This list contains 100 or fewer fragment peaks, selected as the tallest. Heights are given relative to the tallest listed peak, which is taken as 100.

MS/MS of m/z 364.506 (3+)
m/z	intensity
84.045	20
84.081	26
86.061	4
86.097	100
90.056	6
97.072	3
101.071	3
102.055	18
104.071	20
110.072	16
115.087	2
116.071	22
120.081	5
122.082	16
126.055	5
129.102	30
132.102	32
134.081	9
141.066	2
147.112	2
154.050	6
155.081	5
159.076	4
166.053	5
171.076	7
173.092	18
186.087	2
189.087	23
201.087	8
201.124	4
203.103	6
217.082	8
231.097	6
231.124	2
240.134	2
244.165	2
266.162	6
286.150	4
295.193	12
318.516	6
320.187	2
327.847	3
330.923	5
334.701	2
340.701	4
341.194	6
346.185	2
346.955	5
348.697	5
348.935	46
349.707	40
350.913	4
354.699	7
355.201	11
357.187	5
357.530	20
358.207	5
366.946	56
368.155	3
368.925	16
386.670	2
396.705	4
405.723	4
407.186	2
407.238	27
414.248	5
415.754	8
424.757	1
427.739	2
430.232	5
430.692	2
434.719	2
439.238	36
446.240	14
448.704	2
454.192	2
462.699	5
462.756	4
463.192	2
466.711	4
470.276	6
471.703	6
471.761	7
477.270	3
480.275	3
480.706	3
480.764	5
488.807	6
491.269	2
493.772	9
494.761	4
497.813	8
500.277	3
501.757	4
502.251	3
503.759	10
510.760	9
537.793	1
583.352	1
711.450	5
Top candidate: TEHM[+15.9949]KESTL
Confidence in the match: tentative
Peak annotations: 84.05 = imm E-H2O; 84.08 = imm K-NH3; 86.10 = imm L/I; 102.06 = imm E; 110.07 = imm H; 132.10 = y1; 203.10 = a2; 231.10 = b2; 320.19 = y3; 368.16 = b3; 386.67 = b6^2; 471.70 = b8-H2O^2; 480.71 = b8^2

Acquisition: The biological material was derived from Homo sapiens. HLA class I peptides immunopurified from 1x10^9 cells with W6/32 antibody, eluted with 1% TFA, 5 kDa filtered; Reprosil C18-Aqua capillary column, 180 min 7-40% acetonitrile gradient, Q Exactive Plus data-dependent MS/MS. Sample details: strain: HMy2.C1R transfected with HLA-B*40:02; material: B lymphoblastoid cells; extract: HLA class I-bound peptides (W6/32 immunoaffinity, acid elution). Keep in mind that nobody digested this sample with a protease before measuring it. Fragmented using HCD.